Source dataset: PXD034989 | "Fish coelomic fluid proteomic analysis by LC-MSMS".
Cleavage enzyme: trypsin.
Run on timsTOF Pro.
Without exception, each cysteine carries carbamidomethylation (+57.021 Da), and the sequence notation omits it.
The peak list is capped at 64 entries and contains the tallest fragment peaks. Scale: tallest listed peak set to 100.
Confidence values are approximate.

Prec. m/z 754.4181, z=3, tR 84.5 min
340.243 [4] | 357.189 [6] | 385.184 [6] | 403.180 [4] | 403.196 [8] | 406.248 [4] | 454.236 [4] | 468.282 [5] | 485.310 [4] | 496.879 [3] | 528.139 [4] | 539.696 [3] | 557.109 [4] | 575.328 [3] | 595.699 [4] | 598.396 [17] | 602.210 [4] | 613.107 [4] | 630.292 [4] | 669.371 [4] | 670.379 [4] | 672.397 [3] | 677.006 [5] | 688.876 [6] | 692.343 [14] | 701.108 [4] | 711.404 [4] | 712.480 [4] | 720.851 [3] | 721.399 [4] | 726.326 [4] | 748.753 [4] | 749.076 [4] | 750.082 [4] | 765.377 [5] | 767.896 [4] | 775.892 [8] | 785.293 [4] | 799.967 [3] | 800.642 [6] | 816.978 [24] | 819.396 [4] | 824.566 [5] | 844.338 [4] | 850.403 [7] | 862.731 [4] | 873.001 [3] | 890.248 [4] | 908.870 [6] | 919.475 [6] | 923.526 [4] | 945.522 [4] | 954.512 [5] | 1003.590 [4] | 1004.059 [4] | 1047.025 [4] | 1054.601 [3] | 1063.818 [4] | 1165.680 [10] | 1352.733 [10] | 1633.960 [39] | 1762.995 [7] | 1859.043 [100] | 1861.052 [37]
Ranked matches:
#1 GPTFPEPLKEPEDLLLLQPK [90%]
Mods: none | Matched intensity: 40% | Bond coverage: 8 of 19 | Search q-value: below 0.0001 | Precursor neutral mass: 2260.232 Da | Order taken from the database: G1-F4, P5-E6, P7-E10, P11-D13, Q18-K20
Peak identities: 385.184: b4-H2O, 403.196: b4, 468.282: y4-NH3, 485.310: y4, 598.396: y5, 748.753: precursor-NH3³⁺, 775.892: b14²⁺, 816.978: y14²⁺, 824.566: y7, 873.001: y15-NH3²⁺, 945.522: b17²⁺, 1165.680: y10, 1859.043: y16